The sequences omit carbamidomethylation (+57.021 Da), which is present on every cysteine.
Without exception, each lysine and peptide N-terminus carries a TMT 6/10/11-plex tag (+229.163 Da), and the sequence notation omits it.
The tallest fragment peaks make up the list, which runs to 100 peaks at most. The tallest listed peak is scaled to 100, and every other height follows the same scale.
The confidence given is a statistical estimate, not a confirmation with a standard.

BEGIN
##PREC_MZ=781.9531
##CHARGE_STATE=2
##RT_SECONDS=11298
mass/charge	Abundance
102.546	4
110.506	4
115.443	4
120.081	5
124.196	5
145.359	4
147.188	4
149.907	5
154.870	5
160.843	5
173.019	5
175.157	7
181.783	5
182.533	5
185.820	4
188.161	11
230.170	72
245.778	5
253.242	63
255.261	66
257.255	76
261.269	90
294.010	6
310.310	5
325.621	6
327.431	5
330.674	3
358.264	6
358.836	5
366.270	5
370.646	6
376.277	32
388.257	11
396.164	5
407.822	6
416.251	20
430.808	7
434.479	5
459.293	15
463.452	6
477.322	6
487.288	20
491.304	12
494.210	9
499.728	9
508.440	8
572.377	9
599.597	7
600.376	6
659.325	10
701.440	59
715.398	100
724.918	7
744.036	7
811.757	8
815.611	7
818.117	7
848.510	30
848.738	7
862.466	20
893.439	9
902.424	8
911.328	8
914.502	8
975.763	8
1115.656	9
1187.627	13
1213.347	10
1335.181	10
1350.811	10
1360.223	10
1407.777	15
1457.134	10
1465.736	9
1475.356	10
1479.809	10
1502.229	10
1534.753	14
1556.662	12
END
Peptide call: WALDFPLDK
Assignment confidence: 0.99
Could also be: -
Modifications: only the fixed ones; Formula: C70[13C]8H117N13[15N]2O18; Calculated mass: 1561.8910 Da; Precursor error: +0.4 ppm; Observed mass: 1561.892 Da; Residues the ladder does not order: P6-L7
Ion assignments: 120.081 [immonium F] | 230.170 [whole tag] | 358.264 [y1-H2O] | 376.277 [y1] | 388.257 [a1] | 416.251 [b1] | 459.293 [a2] | 487.288 [b2] | 491.304 [y2] | 572.377 [a3] | 600.376 [b3] | 701.440 [y4] | 715.398 [b4] | 848.510 [y5] | 862.466 [b5] | 1187.627 [b8]

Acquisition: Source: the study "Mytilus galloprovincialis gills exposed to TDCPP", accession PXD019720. Material from Mytilus galloprovincialis was analysed. Conditions of this sample: run type: fraction series; material: gills; mixed conditions: control, solvent control (acetone) and TDCPP 10 µg/L at 7 and 28 days; extract: high pH reversed-phase peptide fraction; fraction: fraction 6. Proteins were digested with trypsin. Instrument for these spectra: LTQ Orbitrap Elite.